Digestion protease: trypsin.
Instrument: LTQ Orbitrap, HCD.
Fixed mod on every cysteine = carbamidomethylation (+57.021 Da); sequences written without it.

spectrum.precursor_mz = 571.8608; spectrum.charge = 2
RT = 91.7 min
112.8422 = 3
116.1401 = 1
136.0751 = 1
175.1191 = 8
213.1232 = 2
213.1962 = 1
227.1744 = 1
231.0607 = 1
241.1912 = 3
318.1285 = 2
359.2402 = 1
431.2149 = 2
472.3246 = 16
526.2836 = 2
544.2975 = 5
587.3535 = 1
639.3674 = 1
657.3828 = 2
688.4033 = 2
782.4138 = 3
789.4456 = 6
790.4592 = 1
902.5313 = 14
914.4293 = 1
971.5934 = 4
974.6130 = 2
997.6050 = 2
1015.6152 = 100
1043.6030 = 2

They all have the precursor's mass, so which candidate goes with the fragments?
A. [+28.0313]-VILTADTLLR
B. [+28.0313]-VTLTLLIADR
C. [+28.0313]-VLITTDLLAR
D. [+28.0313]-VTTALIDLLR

C, which is [+28.0313]-VLITTDLLAR.

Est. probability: 0.90
Matched peaks: {"175.1191": "y1", "213.1962": "a2", "227.1744": "internal LI", "241.1912": "b2", "318.1285": "internal TTD", "359.2402": "y3", "431.2149": "internal ITTD", "472.3246": "y4", "587.3535": "y5", "688.4033": "y6", "789.4456": "y7", "902.5313": "y8", "997.6050": "y9-H2O", "1015.6152": "y9"}